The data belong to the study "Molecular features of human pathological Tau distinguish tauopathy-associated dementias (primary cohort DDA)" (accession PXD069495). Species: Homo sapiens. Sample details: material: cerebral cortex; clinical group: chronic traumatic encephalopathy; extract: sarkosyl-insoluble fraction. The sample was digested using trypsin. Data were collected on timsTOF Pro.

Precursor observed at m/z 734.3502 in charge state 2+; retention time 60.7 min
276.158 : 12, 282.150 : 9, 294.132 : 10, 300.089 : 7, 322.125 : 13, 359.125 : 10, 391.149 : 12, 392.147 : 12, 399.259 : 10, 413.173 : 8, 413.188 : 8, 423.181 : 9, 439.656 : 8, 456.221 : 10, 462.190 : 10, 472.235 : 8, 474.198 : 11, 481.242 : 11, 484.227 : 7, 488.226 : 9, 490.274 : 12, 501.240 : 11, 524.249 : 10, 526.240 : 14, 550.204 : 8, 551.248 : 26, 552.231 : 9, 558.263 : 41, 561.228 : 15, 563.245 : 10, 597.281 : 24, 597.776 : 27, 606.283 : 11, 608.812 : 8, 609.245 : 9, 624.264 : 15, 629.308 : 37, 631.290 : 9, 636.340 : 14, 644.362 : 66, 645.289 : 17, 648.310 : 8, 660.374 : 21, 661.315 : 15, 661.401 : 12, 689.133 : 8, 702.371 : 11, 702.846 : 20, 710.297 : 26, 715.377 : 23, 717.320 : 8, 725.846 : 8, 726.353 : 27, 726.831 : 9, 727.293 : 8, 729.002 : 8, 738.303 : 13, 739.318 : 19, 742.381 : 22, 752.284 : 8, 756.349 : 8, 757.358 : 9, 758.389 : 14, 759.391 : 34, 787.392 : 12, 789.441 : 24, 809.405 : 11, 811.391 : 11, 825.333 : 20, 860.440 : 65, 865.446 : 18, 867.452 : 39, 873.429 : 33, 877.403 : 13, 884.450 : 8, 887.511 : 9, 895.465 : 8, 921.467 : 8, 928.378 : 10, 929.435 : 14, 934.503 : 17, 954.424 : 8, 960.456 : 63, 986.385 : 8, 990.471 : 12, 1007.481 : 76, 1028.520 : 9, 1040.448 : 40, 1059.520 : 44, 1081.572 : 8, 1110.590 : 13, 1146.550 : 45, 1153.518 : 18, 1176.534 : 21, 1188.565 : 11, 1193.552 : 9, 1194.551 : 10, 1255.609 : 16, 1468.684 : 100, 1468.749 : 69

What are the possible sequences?
- C(+71.04)FSVSMLAGPNDR [near certain, 99%]

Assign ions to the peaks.
y9+: 960.46
y11+: 1146.55
y10+: 1059.52
y5+: 558.26
y6+: 629.31
y8+: 873.43
y7+: 742.38
b2+: 322.13
b3-H2O+: 391.15
y4+: 501.24
a2+: 294.13

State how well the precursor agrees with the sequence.
Taking 734.3396 as the calculated m/z, the error equals +14.5 ppm.

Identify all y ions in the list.
y4, y5, y6, y7, y8, y9, y10 and y11.